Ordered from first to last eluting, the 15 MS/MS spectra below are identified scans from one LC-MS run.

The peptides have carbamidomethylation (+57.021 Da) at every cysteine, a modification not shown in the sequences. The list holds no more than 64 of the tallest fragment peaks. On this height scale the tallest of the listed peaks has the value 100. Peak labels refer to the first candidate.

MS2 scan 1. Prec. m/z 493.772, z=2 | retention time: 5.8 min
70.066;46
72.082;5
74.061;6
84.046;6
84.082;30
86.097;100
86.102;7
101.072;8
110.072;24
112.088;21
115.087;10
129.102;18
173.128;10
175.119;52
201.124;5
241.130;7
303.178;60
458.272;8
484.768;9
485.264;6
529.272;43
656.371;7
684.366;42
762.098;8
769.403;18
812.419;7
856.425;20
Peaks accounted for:
175.119 y1 +R
303.178 y2 +Q
529.272 y4 +PE
201.124 b2 +LS
458.272 b4 +TR
684.366 b6 +PE
812.419 b7 +Q
856.425 y7-NH3
173.128 a2
656.371 a6
484.768 p-H2O 2+
485.264 p-NH3 2+
70.066 imm P
74.061 imm T
84.046 imm E-H2O
86.097 imm L/I
101.072 imm Q
112.088 imm R-NH3
Best match: LSTRPEQR
Match confidence: confident
Runners-up: nothing close
Bond coverage: 4 of 7
Protein: Threonine--tRNA ligase (thrS, Q1D6E3)
Organism: Myxococcus xanthus
Stretches of unproven order: L1-S2, T3-R4, P5-E6

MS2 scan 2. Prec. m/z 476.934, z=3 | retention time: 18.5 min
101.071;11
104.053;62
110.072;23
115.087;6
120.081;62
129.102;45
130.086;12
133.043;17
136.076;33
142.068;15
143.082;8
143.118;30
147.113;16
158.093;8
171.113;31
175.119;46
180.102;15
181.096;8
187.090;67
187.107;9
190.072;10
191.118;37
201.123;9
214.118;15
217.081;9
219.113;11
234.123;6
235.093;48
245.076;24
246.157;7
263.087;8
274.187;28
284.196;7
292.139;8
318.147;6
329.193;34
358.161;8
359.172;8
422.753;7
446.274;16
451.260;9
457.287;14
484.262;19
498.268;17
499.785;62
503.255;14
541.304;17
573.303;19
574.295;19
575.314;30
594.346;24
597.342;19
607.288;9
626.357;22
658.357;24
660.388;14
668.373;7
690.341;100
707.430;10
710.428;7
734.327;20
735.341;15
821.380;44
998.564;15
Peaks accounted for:
175.119 y1 +R
329.193 y3 +PG
457.287 y4 +K
594.346 y5 +H
707.430 y6 +I
422.753 y7 2+ +H
451.260 y8 2+ +G
998.564 y9 +P
499.785 y9 2+
573.303 y10 2+ +M(ox)
658.357 y12 2+ +GI
171.113 b2 +IG
284.196 b3 +I
158.093 y1-NH3
541.304 y10-CH4SO 2+
626.357 y12-CH4SO 2+
143.118 a2
292.139 int. PGH
318.147 int. GIM(ox)
104.053 imm M
110.072 imm H
Best match: IGIM(ox)PGHIHKPGR
Match confidence: confident
Runners-up: nothing close
Bond coverage: 11 of 12
Protein: Succinate--CoA ligase [ADP-forming] subunit alpha (sucD, Q1D6I8)
Organism: Myxococcus xanthus
Stretches of unproven order: P11-G12
Apparently also in the isolation window: DELLATHR [z=2] - b2 245.076, b3 358.161, y4 484.262, y5 597.342, y6 710.428

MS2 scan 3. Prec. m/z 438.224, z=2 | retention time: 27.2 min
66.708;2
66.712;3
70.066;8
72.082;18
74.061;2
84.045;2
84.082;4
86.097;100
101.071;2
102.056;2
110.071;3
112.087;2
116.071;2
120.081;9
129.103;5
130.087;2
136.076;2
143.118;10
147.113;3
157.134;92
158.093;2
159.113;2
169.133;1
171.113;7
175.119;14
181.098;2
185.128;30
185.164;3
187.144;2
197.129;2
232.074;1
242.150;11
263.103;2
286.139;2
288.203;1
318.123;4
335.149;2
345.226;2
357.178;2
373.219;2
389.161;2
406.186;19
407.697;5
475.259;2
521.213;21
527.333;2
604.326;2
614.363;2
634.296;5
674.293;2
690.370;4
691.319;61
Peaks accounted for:
175.119 y1 +R
335.149 y2 +C
406.186 y3 +A
521.213 y4 +D
634.296 y5 +L
691.319 y6 +G
185.128 b2 +AL
242.150 b3 +G
158.093 y1-NH3
318.123 y2-NH3
389.161 y3-NH3
674.293 y6-NH3
157.134 a2
143.118 int. LG-CO
171.113 int. LG
232.074 int. AC
286.139 int. GLD
357.178 int. GLDA
86.097 imm L/I
112.087 imm R-NH3
Best match: ALGLDACR
Match confidence: confident
Runners-up: nothing close
Bond coverage: 6 of 7
Protein: Phosphatase, Ppx/GppA family (MXAN_5759, Q1D0C7)
Organism: Myxococcus xanthus
Stretches of unproven order: A1-L2

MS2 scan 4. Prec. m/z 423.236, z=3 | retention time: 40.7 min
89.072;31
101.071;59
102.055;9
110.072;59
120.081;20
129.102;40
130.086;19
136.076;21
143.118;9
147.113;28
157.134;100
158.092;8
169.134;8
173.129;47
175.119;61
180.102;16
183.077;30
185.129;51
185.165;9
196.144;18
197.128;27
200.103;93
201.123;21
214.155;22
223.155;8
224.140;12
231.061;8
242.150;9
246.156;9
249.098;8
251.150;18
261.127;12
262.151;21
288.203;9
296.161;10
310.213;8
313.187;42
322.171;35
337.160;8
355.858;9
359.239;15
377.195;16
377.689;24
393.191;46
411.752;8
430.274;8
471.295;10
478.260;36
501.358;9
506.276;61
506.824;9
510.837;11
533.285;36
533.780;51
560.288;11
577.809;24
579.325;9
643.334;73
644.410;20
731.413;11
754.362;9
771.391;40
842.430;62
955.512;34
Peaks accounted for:
175.119 y1 +R
262.151 y2 +S
393.191 y3 +M
506.276 y4 +L
643.334 y5 +H
322.171 y5 2+
771.391 y6 +Q
842.430 y7 +A
955.512 y8 +L
478.260 y8 2+
577.809 y10 2+ +AQ
185.129 b2 +IA
313.187 b3 +Q
158.092 y1-NH3
754.362 y6-NH3
377.195 y6-H2O 2+
377.689 y6-NH3 2+
533.285 y9-H2O 2+
533.780 y9-NH3 2+
296.161 b3-NH3
157.134 a2
200.103 int. AQ
214.155 int. QL-CO
223.155 int. HL-CO
242.150 int. QL
251.150 int. HL
337.160 int. AQH
101.071 imm Q
110.072 imm H
Best match: IAQLAQHLMSR
Match confidence: confident
Runners-up: nothing close
Bond coverage: 10 of 10
Protein: Aminotransferase, class V (MXAN_5155, Q1D215)
Organism: Myxococcus xanthus
Stretches of unproven order: none

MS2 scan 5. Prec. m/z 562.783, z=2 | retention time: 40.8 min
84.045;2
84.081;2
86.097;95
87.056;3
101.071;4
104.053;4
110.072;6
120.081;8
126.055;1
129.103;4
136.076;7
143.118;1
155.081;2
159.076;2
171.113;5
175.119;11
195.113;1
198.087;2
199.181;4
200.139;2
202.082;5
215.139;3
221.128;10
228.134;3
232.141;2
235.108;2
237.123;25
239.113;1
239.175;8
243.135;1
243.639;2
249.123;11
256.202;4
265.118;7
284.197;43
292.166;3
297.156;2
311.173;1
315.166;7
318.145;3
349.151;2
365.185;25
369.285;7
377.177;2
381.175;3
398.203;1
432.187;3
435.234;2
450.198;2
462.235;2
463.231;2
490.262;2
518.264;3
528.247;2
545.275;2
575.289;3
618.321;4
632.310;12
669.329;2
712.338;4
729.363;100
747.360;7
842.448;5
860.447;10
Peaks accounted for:
175.119 y1 +R
377.177 y3 +SD
490.262 y4 +L
618.321 y5 +Q
747.360 y6 +E
860.447 y7 +L
265.118 b2 +TY
237.123 a2
215.139 int. LE-CO
243.135 int. LE
84.045 imm E-H2O
86.097 imm L/I
101.071 imm Q
136.076 imm Y
Best match: TYLEQLSDR
Match confidence: confident
Runners-up: nothing close
Bond coverage: 6 of 8
Protein: Cyclic nucleotide-binding domain protein (MXAN_2521, Q1D9D3)
Organism: Myxococcus xanthus
Stretches of unproven order: T1-Y2, S7-D8

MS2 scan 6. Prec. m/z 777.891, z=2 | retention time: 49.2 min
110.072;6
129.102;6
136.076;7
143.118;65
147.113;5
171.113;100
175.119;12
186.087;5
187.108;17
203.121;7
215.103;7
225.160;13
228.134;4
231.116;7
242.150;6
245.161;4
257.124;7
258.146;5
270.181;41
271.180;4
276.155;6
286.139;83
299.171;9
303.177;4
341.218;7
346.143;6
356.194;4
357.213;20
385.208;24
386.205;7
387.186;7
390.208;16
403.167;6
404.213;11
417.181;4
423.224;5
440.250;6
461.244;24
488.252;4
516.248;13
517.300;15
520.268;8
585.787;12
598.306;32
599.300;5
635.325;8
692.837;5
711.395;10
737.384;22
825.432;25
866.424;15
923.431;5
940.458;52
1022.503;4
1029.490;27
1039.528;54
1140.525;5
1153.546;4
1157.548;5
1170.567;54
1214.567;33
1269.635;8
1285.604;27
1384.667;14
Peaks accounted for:
175.119 y1 +R
303.177 y2 +Q
390.208 y3 +S
461.244 y4 +A
598.306 y5 +H
711.395 y6 +L
825.432 y7 +N
940.458 y8 +D
1039.528 y9 +V
520.268 y9 2+
1170.567 y10 +M
585.787 y10 2+
1269.635 y11 +V
635.325 y11 2+
1384.667 y12 +D
692.837 y12 2+
171.113 b2 +GL
286.139 b3 +D
385.208 b4 +V
516.248 b5 +M
404.213 y7-H2O 2+
923.431 y8-NH3
1022.503 y9-NH3
1153.546 y10-NH3
143.118 a2
258.146 a3
357.213 a4
488.252 a5
187.108 int. DV-CO
203.121 int. VM-CO
215.103 int. DV
228.134 int. NL
231.116 int. VM
346.143 int. DVM
110.072 imm H
Best match: GLDVMVDNLHASQR
Match confidence: confident
Runners-up: nothing close
Bond coverage: 12 of 13
Protein: Uncharacterized protein (MXAN_1147, Q1DD66)
Organism: Myxococcus xanthus
Stretches of unproven order: G1-L2
Apparently also in the isolation window: AVVAGQYEGYLQEK [z=2] - y1 147.113, b3 270.181, y2 276.155, b4 341.218, y4 517.300, y6 737.384, y7 866.424, y8 1029.490, y9 1157.548, y10 1214.567, y11 1285.604

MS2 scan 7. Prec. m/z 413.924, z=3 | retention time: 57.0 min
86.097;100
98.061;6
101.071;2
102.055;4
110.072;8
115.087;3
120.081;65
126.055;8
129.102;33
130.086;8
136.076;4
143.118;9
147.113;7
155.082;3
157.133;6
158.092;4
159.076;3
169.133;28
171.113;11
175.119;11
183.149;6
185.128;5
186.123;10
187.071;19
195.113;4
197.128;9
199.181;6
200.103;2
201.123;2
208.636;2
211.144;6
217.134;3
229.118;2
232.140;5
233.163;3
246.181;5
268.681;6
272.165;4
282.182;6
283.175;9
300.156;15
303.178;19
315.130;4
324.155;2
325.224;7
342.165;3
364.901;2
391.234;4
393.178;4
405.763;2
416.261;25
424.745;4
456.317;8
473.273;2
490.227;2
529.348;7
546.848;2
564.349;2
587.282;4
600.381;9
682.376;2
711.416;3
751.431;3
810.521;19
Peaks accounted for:
175.119 y1 +R
232.140 y2 +G
303.178 y3 +A
416.261 y4 +I
208.636 y4 2+
529.348 y5 +I
600.381 y6 +A
810.521 y8 +PL
405.763 y8 2+
546.848 y11 2+ +PGK
364.901 y11 3+
711.416 b7
158.092 y1-NH3
217.134 a2
155.082 int. PG
157.133 int. LA-CO
183.149 int. PL-CO
185.128 int. LA
186.123 int. GK
211.144 int. PL
282.182 int. PLA
283.175 int. PGK
564.349 int. PGKPLA
86.097 imm L/I
120.081 imm F
Best match: FPGKPLAIIAGR
Match confidence: confident
Runners-up: nothing close
Bond coverage: 8 of 11
Protein: 3-deoxy-manno-octulosonate cytidylyltransferase (kdsB, Q1DDB3)
Organism: Myxococcus xanthus
Stretches of unproven order: P2-K4, P5-L6

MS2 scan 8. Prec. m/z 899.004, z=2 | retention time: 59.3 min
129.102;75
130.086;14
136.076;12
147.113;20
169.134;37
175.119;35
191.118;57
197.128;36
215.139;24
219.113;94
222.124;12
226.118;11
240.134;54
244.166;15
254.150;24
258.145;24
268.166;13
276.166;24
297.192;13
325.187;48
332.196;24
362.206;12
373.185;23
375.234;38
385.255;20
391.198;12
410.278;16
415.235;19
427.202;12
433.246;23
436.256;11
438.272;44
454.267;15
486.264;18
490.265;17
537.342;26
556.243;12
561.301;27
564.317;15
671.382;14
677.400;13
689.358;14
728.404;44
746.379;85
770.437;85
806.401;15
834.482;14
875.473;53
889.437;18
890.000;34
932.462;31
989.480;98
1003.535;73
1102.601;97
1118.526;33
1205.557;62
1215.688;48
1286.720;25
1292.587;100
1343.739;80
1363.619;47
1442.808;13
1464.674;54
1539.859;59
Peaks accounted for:
175.119 y1 +R
385.255 y3 +PL
671.382 y6 +GQT
728.404 y7 +G
875.473 y8 +F
1003.535 y9 +Q
1102.601 y10 +V
1215.688 y11 +I
1286.720 y12 +A
1343.739 y13 +G
1442.808 y14 +V
1539.859 y15 +P
770.437 y15 2+
834.482 y16 2+ +K
258.145 b2 +EK
454.267 b4 +PV
240.134 b2-H2O
436.256 b4-H2O
564.317 b6-H2O
677.400 b7-H2O
890.000 p-H2O 2+
254.150 int. PVG
325.187 int. PVGA
438.272 int. PVGAI
537.342 int. PVGAIV
Best match: EKPVGAIVQFGGQTPLR
Match confidence: confident
Runners-up: nothing close
Bond coverage: 13 of 16
Protein: Carbamoyl phosphate synthase large chain (carB, Q1D6Y8)
Organism: Myxococcus xanthus
Stretches of unproven order: G12-T14, P15-L16
Apparently also in the isolation window: AFITASSEGWGQADVTR [z=2] - b2 219.113, y2 276.166, b3 332.196, y3 375.234, b4 433.246, y4 490.265, y5 561.301, y6 689.358, y7 746.379, y8 932.462, y9 989.480, y10 1118.526, y11 1205.557, y12 1292.587, y13 1363.619, y14 1464.674

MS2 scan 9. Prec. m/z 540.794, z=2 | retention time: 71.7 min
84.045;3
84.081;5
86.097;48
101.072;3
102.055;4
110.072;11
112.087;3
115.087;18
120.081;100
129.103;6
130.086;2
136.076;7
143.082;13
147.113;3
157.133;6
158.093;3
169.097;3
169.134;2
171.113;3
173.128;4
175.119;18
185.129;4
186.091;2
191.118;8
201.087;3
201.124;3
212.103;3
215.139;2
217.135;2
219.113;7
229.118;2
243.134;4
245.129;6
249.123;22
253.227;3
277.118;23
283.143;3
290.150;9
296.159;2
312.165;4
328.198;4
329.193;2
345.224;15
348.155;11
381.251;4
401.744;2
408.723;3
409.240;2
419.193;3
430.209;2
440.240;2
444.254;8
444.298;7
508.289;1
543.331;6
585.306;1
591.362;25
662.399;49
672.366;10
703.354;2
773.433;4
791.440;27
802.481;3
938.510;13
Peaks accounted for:
175.119 y1 +R
345.224 y3 +GL
444.298 y4 +V
591.362 y5 +F
662.399 y6 +A
791.440 y7 +E
938.510 y8 +F
143.082 b2 +AA
290.150 b3 +F
419.193 b4 +E
158.093 y1-NH3
328.198 y3-NH3
773.433 y7-H2O
115.087 a2
171.113 int. GL
191.118 int. AF-CO
201.087 int. EA
219.113 int. AF
249.123 int. FE-CO
277.118 int. FE
348.155 int. AFE
84.045 imm E-H2O
86.097 imm L/I
102.055 imm E
112.087 imm R-NH3
120.081 imm F
Best match: AAFEAFVGLR
Match confidence: confident
Runners-up: nothing close
Bond coverage: 7 of 9
Protein: Conserved domain protein (MXAN_6050, Q1CZI8)
Organism: Myxococcus xanthus
Stretches of unproven order: G8-L9

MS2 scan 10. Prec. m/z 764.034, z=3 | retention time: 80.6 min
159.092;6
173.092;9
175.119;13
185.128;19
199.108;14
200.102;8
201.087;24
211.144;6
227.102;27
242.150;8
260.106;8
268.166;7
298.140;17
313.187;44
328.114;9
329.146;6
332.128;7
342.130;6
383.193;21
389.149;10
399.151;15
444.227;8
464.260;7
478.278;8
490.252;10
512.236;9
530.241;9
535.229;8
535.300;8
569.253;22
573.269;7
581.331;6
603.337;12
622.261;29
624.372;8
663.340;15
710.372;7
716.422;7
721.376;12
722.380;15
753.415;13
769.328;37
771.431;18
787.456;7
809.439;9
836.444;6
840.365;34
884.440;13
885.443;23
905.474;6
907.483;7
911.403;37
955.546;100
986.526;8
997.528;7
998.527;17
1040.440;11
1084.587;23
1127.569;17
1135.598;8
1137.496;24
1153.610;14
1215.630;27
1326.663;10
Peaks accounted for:
175.119 y1 +R
535.229 y4 +CAE
622.261 y5 +S
769.328 y6 +F
840.365 y7 +A
911.403 y8 +A
1040.440 y9 +E
1137.496 y10 +P
569.253 y10 2+
530.241 b5
771.431 b7 +KL
1153.610 b11
328.114 b3-H2O
399.151 b4-H2O
512.236 b5-H2O
753.415 b7-H2O
907.483 b9-H2O
1135.598 b11-H2O
268.166 int. LPG
298.140 int. PEA
342.130 int. DPE
383.193 int. PGLD
Best match: ESEALKLPGLDPEAAFSCAER
Match confidence: fairly confident
Runners-up: nothing close
Bond coverage: 10 of 20
Protein: Peptidase, M50 family (MXAN_6305, Q1CYU3)
Organism: Myxococcus xanthus
Stretches of unproven order: E1-L5, K6-L7, P8-D11, C18-E20

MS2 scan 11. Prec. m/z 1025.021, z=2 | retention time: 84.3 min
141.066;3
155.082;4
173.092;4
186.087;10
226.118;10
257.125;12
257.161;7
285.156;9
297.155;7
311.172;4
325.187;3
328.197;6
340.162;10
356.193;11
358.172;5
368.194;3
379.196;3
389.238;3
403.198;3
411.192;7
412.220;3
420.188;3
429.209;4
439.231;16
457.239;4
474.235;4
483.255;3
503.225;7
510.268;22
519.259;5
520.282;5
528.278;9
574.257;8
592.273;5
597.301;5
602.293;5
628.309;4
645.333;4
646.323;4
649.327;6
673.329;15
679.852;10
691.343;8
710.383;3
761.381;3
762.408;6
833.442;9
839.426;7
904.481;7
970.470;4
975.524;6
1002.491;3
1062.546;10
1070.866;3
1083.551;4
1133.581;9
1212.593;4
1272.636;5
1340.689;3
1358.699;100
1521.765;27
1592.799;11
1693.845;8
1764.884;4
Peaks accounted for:
389.238 y3 +LEK
520.282 y4 +M
649.327 y5 +E
762.408 y6 +L
833.442 y7 +A
904.481 y8 +A
975.524 y9 +A
1062.546 y10 +S
1133.581 y11 +A
1358.699 y13 +PQ
679.852 y13 2+
1521.765 y14 +Y
761.381 y14 2+
1592.799 y15 +A
1693.845 y16 +T
1764.884 y17 +A
186.087 b3 +GGA
285.156 b4 +V
356.193 b5 +A
457.239 b6 +T
528.278 b7 +A
691.343 b8 +Y
1340.689 y13-H2O
439.231 b6-H2O
510.268 b7-H2O
673.329 b8-H2O
970.470 b11-NH3
257.161 a4
328.197 a5
155.082 int. AT-H2O
173.092 int. AT
226.118 int. PQ
297.155 int. PQA
358.172 int. QASA
Best match: GGAVATAYPQASAAALEMLEK
Match confidence: confident
Runners-up: nothing close
Bond coverage: 15 of 20
Protein: Glutathione hydrolase proenzyme (ggt, Q1DCI3)
Organism: Myxococcus xanthus
Stretches of unproven order: G1-A3, P9-Q10, L19-K21

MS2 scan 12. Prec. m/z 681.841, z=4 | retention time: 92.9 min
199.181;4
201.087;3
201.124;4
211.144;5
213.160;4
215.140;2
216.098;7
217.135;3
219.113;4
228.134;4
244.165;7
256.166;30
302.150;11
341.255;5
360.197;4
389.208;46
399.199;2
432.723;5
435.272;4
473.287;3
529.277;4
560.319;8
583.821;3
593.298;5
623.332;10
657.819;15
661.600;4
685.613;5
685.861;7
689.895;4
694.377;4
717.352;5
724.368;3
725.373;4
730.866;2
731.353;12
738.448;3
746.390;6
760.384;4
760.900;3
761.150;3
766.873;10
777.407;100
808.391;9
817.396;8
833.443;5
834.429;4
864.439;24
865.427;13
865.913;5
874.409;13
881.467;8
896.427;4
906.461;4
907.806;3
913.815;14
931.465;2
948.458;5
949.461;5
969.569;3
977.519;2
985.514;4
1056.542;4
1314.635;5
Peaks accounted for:
435.272 y3 +FIR
623.332 y5 +GM
777.407 y7 +PG
389.208 y7 2+
864.439 y8 +S
432.723 y8 2+
977.519 y9 +L
985.514 b9
1056.542 b10 +A
593.298 b11 2+ +E
1314.635 b12 +E
657.819 b12 2+
731.353 b13 2+ +F
766.873 b14 2+ +A
817.396 b15 2+ +T
874.409 b16 2+ +N
760.384 y7-NH3
808.391 b15-H2O 2+
201.087 int. AE
201.124 int. LS
216.098 int. TN
219.113 int. FA
228.134 int. NL
Best match: LKHESVGSFAEEFATNLSPGGMFIR
Match confidence: confident
Runners-up: nothing close
Bond coverage: 12 of 24
Protein: DnaK family protein (MXAN_6605, Q1CY00)
Organism: Myxococcus xanthus
Stretches of unproven order: L1-F9, P19-G20, G21-M22, F23-R25

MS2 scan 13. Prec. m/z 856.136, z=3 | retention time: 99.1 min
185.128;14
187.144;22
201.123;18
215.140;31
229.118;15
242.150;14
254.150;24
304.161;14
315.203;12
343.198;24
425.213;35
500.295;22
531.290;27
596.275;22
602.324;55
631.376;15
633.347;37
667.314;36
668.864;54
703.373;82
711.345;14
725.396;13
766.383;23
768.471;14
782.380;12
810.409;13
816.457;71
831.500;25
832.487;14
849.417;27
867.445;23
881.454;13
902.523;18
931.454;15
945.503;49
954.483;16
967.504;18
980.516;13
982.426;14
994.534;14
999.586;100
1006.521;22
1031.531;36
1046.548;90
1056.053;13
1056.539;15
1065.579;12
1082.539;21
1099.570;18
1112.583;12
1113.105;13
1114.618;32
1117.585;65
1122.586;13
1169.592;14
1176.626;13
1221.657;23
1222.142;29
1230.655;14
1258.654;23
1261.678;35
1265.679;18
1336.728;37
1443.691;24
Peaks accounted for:
304.161 y2 +ER
531.290 y4 +NL
602.324 y5 +A
703.373 y6 +T
816.457 y7 +L
945.503 y8 +E
1046.548 y9 +T
1117.585 y10 +A
1230.655 y11 +L
1006.521 y19 2+
1056.053 y20 2+ +V
1112.583 y21 2+ +L
1176.626 y23 2+ +GA
215.140 b2 +LT
343.198 b4 +GA
768.471 b8
1265.679 b13
633.347 b13 2+
1336.728 b14 +A
668.864 b14 2+
725.396 b15 2+ +L
1099.570 y10-H2O
254.150 b3-H2O
867.445 b18-NH3 2+
187.144 a2
315.203 a4
185.128 int. AL
242.150 int. GAL
Best match: LTGALVGRPEAAEALATELTANLER
Match confidence: confident
Runners-up: nothing close
Bond coverage: 15 of 24
Protein: ABC transporter, periplasmic substrate-binding protein (MXAN_6042, Q1CZJ6)
Organism: Myxococcus xanthus
Stretches of unproven order: L1-T2, G3-A4, G7-R8, P9-E13, N22-L23, E24-R25

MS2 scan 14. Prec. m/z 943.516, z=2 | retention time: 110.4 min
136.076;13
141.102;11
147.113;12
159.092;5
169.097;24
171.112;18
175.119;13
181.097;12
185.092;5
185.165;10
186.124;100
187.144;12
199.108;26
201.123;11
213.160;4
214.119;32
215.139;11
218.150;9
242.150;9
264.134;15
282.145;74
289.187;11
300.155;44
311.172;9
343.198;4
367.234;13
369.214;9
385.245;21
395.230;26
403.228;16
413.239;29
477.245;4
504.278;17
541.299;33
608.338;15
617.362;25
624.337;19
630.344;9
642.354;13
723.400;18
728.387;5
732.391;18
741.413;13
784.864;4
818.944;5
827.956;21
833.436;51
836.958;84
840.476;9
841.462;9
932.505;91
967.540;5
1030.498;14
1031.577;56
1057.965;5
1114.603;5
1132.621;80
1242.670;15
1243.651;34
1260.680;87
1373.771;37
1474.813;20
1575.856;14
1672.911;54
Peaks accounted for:
147.113 y1 +K
218.150 y2 +A
289.187 y3 +A
403.228 y4 +N
504.278 y5 +T
617.362 y6 +L
732.391 y7 +D
833.436 y8 +T
932.505 y9 +V
1031.577 y10 +V
1132.621 y11 +T
1260.680 y12 +Q
1373.771 y13 +I
1474.813 y14 +T
1575.856 y15 +T
1672.911 y16 +P
836.958 y16 2+
214.119 b2 +NV
311.172 b3 +P
201.123 y2-NH3
1114.603 y11-H2O
1242.670 y12-H2O
1243.651 y12-NH3
827.956 y16-H2O 2+
608.338 b6-H2O
186.124 a2
171.112 int. PT-CO
181.097 int. PT-H2O
187.144 int. TI-CO
199.108 int. PT
215.139 int. TI
242.150 int. IQ
282.145 int. PTT-H2O
300.155 int. PTT
343.198 int. TIQ
413.239 int. PTTI
541.299 int. PTTIQ
Best match: NVPTTIQTVVTDLTNAAK
Match confidence: confident
Runners-up: nothing close
Bond coverage: 16 of 17
Protein: Methyl-accepting chemotaxis protein (MXAN_0174, Q1DFW6)
Organism: Myxococcus xanthus
Stretches of unproven order: N1-V2

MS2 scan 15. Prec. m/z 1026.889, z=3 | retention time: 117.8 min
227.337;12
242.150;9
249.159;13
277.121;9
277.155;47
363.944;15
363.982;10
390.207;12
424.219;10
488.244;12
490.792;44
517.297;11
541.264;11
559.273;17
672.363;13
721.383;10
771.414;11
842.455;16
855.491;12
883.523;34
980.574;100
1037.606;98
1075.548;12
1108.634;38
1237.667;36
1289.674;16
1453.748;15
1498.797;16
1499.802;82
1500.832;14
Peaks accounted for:
517.297 y4
883.523 y8
980.574 y9 +P
490.792 y9 2+
1037.606 y10 +G
1108.634 y11 +A
1237.667 y12 +E
1453.748 y14 +SE
559.273 b6
672.363 b7 +I
771.414 b8 +V
842.455 b9 +A
541.264 b6-H2O
242.150 int. QL
Best match: ALSSEAIVALGTSQLLASEEAGPPGVLEQLK
Match confidence: fairly confident
Runners-up: nothing close
Bond coverage: 11 of 30
Protein: Hemin ABC transporter, periplasmic hemin-binding protein (MXAN_1319, Q1DCP7)
Organism: Myxococcus xanthus
Stretches of unproven order: A1-A6, L10-A17, S18-E19, P24-L27, E28-K31

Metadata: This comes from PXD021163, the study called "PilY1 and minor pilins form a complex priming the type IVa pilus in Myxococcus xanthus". The sample analysed here came from Myxococcus xanthus DK 1622. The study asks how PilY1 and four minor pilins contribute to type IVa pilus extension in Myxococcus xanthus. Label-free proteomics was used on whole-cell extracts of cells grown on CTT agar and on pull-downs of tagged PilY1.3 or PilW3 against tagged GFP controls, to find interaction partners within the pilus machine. Sample conditions: strain: DK1622 derivative. The proteins were cleaved with trypsin. The peptides were measured on Q Exactive.